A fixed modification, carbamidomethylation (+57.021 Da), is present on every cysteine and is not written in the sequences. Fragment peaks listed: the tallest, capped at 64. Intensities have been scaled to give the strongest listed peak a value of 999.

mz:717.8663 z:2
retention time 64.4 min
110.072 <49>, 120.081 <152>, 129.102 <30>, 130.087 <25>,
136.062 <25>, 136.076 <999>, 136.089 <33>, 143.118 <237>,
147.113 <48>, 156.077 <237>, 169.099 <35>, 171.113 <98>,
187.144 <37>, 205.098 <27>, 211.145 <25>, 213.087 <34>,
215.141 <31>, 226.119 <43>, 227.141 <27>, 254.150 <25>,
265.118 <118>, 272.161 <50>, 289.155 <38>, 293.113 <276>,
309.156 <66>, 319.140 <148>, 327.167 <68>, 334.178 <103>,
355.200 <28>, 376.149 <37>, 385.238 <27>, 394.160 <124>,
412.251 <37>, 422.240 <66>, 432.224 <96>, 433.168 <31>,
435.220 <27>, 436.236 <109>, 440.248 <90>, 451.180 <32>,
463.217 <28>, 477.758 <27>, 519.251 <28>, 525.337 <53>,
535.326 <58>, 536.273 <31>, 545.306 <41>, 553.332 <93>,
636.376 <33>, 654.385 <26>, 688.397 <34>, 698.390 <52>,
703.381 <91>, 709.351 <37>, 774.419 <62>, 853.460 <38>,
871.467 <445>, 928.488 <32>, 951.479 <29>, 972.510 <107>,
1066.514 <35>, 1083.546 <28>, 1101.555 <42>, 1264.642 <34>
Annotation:
* 156.077 = y1 +H
* 319.140 = y2 +Y
* 432.224 = y3 +L
* 545.306 = y4 +I
* 703.381 = y6 +GT
* 774.419 = y7 +A
* 871.467 = y8 +P
* 436.236 = y8++
* 972.510 = y9 +T
* 1101.555 = y10 +E
* 171.113 = b2 +GI
* 334.178 = b3 +Y
* 463.217 = b4 +E
* 853.460 = y8-H2O
* 477.758 = y9-H2O++
* 1083.546 = y10-H2O
* 143.118 = a2
* 709.351 = p-NH3++
* 169.099 = int(PA)
* 187.144 = int(TI-CO)
* 215.141 = int(TI)
* 226.119 = int(PAG)
* 254.150 = int(GTI-H2O)
* 265.118 = int(YE-CO)
* 272.161 = int(GTI)
* 293.113 = int(YE)
* 327.167 = int(TPAG)
* 376.149 = int(YET-H2O)
* 394.160 = int(YET)
* 440.248 = int(PAGTI)
* 553.332 = int(PAGTIL)
* 110.072 = immonium H
* 136.076 = immonium Y
Assignment: GIYETPAGTILYH (prob. 0.99)
Modifications: none; Elemental formula: C67H99N15O20; Monoisotopic mass: 1433.7191 Da; Mass error: -0.7 ppm; Explained intensity: 77%; Backbone bonds with an ion: 10 of 12; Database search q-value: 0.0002; Organism: Homo sapiens; Observed mass: 1433.718 Da; Termini: one end was not made by the enzyme

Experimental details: The sample material stems from Homo sapiens. Sample conditions: material: laser-microdissected kidney biopsy tissue (FFPE); clinical group: idiopathic nephrotic syndrome. The protease used was trypsin. Instrument and fragmentation method: Orbitrap Exploris 480, HCD.